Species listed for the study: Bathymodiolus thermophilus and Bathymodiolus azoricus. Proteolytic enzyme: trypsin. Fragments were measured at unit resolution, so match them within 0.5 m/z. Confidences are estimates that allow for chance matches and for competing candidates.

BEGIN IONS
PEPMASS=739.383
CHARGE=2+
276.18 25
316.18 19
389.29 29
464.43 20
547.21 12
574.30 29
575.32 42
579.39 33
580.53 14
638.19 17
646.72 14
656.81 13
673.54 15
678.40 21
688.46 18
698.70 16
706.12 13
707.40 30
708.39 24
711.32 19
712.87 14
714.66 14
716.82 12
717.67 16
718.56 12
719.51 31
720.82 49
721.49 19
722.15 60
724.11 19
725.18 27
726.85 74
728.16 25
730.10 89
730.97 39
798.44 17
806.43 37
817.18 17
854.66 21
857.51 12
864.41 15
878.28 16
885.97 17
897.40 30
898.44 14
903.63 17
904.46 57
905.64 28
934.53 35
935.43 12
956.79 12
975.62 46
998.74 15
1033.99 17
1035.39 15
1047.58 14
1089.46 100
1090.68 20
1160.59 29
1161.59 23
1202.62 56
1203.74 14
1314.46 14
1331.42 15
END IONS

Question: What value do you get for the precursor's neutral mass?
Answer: The neutral mass is 1476.751 Da, from (m/z − 1.00728) × 2.

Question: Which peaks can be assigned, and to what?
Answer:
575.32 y5
688.46 y6
904.46 y8
975.62 y9
1089.46 y10
1202.62 y11
276.18 b2
389.29 b3
574.30 b5
730.10 parent-H2O(2+)
905.64 y8 iso1
1203.74 y11 iso1

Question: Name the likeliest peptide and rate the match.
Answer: M[+15.9949]QLNASEISDLIK
Conf.: very strong, 99%

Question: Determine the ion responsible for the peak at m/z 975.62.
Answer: mz=975.62; ion=y9; description=the last 9 residues (ASEISDLIK), charge 1+

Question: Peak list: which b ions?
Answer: b2, b3 and b5.

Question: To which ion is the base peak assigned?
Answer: The ion observed at m/z 1089.46 is y10. It represents the last 10 residues (NASEISDLIK), charge 1+.

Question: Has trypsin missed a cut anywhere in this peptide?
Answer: None.